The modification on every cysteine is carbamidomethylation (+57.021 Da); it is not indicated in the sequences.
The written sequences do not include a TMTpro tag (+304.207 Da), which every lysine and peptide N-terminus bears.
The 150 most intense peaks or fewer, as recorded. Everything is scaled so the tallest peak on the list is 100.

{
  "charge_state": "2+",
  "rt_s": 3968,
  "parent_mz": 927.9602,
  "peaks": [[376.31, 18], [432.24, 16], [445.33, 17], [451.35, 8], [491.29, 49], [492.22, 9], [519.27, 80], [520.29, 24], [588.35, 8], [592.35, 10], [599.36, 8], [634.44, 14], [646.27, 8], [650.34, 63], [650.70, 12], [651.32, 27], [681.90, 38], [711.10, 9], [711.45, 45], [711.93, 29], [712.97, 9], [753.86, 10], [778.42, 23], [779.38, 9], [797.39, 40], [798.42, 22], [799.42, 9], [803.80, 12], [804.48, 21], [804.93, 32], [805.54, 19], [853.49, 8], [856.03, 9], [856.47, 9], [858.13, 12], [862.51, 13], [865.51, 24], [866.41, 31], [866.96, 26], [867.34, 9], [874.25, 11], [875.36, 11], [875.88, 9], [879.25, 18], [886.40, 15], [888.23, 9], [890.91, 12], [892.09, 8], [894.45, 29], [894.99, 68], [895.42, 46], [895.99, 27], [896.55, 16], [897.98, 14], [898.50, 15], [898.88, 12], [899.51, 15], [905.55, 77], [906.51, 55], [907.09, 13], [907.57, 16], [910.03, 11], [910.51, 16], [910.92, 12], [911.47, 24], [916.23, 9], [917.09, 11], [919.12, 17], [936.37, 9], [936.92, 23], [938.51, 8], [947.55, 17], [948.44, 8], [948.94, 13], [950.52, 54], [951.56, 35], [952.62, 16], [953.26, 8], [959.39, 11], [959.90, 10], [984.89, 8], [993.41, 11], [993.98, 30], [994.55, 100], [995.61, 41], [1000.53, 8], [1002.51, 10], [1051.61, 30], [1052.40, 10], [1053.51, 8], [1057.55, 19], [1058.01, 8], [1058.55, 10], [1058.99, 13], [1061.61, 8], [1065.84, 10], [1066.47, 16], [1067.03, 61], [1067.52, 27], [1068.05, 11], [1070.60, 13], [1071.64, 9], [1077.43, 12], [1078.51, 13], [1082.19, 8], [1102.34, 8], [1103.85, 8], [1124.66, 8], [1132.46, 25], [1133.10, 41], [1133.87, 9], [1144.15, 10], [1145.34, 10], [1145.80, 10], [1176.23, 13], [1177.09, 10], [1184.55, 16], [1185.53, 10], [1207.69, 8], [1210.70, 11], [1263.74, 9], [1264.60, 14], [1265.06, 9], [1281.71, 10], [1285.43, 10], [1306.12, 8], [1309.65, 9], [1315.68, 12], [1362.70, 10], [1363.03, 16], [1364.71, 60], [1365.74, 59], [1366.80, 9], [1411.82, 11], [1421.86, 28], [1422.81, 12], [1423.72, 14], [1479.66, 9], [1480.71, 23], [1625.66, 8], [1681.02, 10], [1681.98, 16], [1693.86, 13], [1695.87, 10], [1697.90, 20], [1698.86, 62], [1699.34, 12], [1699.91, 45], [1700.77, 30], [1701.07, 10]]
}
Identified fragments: b1 at 376.31 | y5 at 445.33 | b2 at 491.29 | b2+i at 492.22 | b3 at 592.35 | b5 at 778.42 | b5+i at 779.38 | y9 at 905.55 | y9+i at 906.51 | parent-H2O(2+) at 919.12 | b7 at 950.52 | b7+i at 951.56 | y11 at 1077.43 | b9 at 1210.70 | y13 or b10-H2O at 1263.74 | b10 at 1281.71 | y14 at 1364.71 | y14+i at 1365.74 | y15 at 1479.66
Candidate: ADTGEGDFLAEGGGVR (0.90)

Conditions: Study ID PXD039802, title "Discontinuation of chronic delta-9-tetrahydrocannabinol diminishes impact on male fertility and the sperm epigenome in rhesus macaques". The sample was prepared from Macaca mulatta. Sample details: run type: fraction series; material: seminal fluid; mixed conditions: pre-THC, moderate THC, heavy THC and post-discontinuation samples plus pooled reference. enzyme=trypsin. Instrument = Orbitrap Fusion. Low-resolution MS/MS; allow 0.5 m/z on fragment masses.